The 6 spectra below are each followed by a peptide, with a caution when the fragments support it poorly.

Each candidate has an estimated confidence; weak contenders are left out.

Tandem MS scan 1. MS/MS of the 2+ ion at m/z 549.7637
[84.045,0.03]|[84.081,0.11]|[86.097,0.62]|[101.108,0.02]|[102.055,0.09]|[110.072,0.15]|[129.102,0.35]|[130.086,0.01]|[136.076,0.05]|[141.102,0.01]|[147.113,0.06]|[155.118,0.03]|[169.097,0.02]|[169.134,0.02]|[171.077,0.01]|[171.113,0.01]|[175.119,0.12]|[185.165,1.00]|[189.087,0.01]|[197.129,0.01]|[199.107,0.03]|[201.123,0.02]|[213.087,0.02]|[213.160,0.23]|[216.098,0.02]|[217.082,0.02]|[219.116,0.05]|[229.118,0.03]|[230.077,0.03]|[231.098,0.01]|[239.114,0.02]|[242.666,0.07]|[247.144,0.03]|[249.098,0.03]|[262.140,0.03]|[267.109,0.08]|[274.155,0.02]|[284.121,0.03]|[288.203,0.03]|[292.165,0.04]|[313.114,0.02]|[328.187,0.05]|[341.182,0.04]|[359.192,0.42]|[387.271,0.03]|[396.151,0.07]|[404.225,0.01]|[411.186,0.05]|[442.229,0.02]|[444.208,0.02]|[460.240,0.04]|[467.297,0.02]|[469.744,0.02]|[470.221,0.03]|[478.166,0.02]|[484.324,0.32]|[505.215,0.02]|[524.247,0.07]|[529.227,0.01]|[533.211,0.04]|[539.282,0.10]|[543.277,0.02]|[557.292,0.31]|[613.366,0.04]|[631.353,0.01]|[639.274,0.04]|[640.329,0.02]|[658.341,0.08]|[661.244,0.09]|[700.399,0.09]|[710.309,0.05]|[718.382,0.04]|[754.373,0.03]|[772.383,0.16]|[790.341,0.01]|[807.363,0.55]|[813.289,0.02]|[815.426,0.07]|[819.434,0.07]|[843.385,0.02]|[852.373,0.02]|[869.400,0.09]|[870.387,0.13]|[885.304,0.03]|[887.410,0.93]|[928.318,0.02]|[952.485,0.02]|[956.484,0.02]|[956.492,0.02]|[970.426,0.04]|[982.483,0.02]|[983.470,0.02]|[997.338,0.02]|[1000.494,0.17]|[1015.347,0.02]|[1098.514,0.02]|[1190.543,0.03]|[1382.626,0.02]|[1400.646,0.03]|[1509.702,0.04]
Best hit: KYPADYADR - strong
Theoretical neutral mass: 1097.5142 Da; Share of listed intensity explained: 13%; Protein: Uncharacterized protein (NVIE_016740, A0A060HS03)
Explained peaks: 84.081 = K-NH3 immonium; 101.108 = a1; 136.076 = Y immonium; 175.119 = y1; 274.155 = b2-H2O; 292.165 = b2; 524.247 = y4; 639.274 = y5; 710.309 = y6; 790.341 = y7-NH3; 807.363 = y7; 970.426 = y8; 1098.514 = prec

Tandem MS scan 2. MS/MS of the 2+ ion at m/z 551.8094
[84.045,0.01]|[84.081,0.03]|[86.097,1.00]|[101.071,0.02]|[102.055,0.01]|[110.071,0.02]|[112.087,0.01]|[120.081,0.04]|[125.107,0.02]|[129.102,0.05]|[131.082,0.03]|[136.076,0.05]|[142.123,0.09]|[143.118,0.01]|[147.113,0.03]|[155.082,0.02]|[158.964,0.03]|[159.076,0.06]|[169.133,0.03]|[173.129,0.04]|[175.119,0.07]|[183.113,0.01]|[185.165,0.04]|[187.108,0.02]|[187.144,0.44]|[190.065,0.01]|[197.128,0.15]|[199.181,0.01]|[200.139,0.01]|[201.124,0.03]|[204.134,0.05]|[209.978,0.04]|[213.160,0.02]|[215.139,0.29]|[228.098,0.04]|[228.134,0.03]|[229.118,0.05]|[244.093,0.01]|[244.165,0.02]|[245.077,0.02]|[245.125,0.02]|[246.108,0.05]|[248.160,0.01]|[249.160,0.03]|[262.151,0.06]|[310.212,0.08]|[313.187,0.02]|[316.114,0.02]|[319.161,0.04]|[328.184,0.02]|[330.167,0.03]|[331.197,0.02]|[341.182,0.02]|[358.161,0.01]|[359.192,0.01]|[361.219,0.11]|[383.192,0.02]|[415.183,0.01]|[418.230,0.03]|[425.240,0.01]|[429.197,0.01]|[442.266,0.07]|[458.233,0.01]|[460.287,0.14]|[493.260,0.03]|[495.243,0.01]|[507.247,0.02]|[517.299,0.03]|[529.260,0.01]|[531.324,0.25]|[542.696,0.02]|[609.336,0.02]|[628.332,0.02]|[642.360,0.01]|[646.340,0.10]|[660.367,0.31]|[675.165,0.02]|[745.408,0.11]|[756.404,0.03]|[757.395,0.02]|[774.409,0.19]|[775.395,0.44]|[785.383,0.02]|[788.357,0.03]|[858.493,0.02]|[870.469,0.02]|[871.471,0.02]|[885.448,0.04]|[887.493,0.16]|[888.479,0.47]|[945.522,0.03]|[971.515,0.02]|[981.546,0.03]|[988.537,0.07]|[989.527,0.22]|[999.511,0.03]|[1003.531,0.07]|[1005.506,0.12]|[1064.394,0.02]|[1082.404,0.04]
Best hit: ITLN[Deamidated]EAVVSR - very strong
Theoretical neutral mass: 1101.6030 Da; Share of listed intensity explained: 63%; Protein: ABC efflux transporter, FtsX-domain permease protein (NVIE_028560, A0A060HPR4)
Explained peaks: 84.045 = E-H2O immonium; 86.097 = L/I immonium; 102.055 = E immonium; 112.087 = R-NH3 immonium; 175.119 = y1; 187.108 = int(VS); 187.144 = a2; 197.128 = b2-H2O; 201.124 = int(LN[Deamidated]-CO); 215.139 = b2; 229.118 = int(LN[Deamidated]); 245.077 = int(N[Deamidated]E); 245.125 = y2-NH3; 262.151 = y2; 310.212 = b3-H2O; 316.114 = int(N[Deamidated]EA); 330.167 = int(TLN[Deamidated]); 358.161 = int(LN[Deamidated]E); 361.219 = y3; 415.183 = int(N[Deamidated]EAV); 425.240 = b4-H2O; 429.197 = int(LN[Deamidated]EA); 460.287 = y4; 531.324 = y5; 642.360 = y6-H2O; 660.367 = y6; 775.395 = y7; 870.469 = y8-H2O; 871.471 = y8-H2O+i; 888.479 = y8; 971.515 = y9-H2O; 989.527 = y9

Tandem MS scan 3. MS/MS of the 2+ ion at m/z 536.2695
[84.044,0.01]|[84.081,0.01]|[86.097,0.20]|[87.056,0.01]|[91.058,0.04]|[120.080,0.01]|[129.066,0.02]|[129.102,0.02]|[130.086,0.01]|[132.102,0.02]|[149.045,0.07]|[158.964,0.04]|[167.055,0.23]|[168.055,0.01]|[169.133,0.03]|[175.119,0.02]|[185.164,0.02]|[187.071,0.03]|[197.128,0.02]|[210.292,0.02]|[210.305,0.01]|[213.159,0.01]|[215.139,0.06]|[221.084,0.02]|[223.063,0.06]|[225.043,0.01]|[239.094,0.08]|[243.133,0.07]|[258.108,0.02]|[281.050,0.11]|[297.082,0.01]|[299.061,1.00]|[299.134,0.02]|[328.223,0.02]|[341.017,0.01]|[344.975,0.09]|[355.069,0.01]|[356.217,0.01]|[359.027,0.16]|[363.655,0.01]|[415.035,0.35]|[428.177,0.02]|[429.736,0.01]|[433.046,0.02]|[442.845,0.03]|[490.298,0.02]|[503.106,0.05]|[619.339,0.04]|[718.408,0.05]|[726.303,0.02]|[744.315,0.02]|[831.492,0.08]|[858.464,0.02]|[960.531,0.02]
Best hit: ADATSPSNPVL - weak
Explained peaks: 86.097 = L/I immonium; 87.056 = N immonium; 132.102 = y1; 187.071 = b2; 213.159 = y2-H2O; 258.108 = b3; 328.223 = y3; 428.177 = b5-H2O; 726.303 = b8-H2O; 744.315 = b8

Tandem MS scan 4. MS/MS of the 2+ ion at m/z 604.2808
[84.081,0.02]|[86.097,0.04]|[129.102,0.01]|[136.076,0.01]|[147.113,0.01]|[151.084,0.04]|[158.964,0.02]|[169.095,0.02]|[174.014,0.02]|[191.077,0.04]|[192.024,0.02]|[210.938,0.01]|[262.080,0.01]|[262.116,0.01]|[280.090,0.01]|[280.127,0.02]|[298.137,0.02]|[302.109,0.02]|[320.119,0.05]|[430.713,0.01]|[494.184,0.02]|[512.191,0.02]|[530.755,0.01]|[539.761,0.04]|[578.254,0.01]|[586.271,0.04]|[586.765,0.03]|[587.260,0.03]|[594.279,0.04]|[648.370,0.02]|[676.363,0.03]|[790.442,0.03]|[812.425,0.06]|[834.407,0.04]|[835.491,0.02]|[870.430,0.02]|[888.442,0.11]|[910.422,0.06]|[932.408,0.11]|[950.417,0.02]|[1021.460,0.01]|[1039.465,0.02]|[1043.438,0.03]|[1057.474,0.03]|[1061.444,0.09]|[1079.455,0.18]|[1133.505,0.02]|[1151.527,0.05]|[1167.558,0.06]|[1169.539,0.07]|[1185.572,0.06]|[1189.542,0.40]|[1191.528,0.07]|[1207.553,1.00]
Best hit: no peptide assigned

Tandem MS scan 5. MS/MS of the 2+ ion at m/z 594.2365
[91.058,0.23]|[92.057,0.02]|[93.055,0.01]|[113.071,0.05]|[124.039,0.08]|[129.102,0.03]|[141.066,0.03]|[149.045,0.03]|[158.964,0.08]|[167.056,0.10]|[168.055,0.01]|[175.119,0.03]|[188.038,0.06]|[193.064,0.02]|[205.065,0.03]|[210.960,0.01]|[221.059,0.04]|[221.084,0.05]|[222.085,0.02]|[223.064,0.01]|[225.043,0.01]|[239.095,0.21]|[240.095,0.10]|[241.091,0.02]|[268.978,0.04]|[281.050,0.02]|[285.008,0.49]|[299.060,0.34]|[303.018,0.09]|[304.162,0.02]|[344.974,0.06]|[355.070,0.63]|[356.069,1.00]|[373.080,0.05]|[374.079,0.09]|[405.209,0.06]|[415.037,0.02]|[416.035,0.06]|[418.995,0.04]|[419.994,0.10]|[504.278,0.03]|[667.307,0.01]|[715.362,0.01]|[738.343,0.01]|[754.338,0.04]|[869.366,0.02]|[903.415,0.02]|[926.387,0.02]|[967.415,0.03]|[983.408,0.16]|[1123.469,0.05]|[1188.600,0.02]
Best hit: GM[Oxidation]GGDSM[Dioxidation]VTER - weak
Explained peaks: 141.066 = b2-CH4SO; 175.119 = y1; 205.065 = b2; 304.162 = y2; 405.209 = y3; 504.278 = y4; 667.307 = y5; 754.338 = y6; 869.366 = y7; 926.387 = y8; 983.408 = y9

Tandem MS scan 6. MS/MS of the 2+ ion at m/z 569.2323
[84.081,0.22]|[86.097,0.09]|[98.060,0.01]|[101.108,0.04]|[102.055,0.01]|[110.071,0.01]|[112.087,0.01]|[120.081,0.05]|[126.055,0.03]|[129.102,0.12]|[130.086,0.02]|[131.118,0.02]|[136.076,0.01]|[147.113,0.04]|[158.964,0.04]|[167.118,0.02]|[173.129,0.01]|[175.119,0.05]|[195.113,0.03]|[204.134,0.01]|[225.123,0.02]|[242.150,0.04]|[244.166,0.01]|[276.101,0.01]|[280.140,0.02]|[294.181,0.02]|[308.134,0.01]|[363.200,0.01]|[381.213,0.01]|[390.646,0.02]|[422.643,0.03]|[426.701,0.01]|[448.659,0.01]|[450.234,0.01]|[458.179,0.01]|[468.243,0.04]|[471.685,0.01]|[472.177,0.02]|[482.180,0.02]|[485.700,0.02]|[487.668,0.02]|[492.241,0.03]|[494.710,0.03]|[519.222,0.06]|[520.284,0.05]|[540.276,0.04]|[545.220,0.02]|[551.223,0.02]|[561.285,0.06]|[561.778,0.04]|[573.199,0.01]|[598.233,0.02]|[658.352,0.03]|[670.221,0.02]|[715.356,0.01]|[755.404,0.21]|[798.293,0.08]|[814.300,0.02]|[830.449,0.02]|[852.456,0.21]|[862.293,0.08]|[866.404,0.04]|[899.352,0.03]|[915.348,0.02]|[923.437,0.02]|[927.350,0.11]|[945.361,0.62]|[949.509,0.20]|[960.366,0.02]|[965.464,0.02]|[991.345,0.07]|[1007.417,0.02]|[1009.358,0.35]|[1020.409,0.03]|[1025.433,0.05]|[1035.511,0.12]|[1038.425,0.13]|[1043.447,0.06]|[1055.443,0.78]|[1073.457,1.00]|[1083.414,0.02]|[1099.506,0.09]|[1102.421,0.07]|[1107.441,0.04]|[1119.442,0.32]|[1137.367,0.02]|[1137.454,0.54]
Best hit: LQM[Oxidation]QDSSFK with a calcium ion in place of two protons (+37.947 Da); the site is not settled - weak
Explained peaks: 84.081 = K-NH3 immonium; 86.097 = L/I immonium; 101.108 = K immonium; 120.081 = F immonium; 129.102 = y1-H2O; 130.086 = y1-NH3; 147.113 = y1; 225.123 = b2-NH3; 242.150 = b2; 294.181 = y2; 363.200 = y3-H2O; 381.213 = y3; 448.659 = y7(2+); 450.234 = y4-H2O; 468.243 = y4; 670.221 = b5; 927.350 = b8-CH4SO; 960.366 = y8-CH4SO; 991.345 = b8; 1137.454 = prec

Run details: Material from Nitrososphaera viennensis EN76 was analysed. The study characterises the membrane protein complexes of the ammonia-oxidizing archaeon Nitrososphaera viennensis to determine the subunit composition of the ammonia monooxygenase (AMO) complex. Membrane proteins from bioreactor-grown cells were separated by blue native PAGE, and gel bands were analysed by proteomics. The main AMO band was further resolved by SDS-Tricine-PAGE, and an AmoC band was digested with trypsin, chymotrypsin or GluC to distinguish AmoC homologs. Proteins were cut into peptides with trypsin. Note that the instrument was Q Exactive HF. Charge deconvolution was applied to those fragments whose charge was readable.